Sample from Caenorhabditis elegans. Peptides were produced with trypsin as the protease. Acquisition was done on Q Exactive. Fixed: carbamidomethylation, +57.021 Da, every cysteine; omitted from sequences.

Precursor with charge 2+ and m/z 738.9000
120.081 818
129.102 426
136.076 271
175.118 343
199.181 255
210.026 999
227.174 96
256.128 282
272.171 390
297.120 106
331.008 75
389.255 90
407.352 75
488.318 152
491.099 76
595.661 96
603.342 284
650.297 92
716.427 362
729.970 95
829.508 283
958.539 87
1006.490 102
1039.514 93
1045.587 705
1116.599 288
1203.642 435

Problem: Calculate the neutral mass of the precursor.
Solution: Result 1475.785 Da; calc: (m/z − 1.00728) × 2.

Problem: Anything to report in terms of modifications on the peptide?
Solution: Nope.

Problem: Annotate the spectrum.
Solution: 175.118 (y1 +R) | 488.318 (y4 +SLL) | 603.342 (y5 +D) | 716.427 (y6 +L) | 829.508 (y7 +L) | 958.539 (y8 +E) | 1045.587 (y9 +S) | 1116.599 (y10 +A) | 1203.642 (y11 +S) | 256.128 (b3-H2O)

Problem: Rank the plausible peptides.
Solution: {"SSVSASELLDSLLR": 0.99}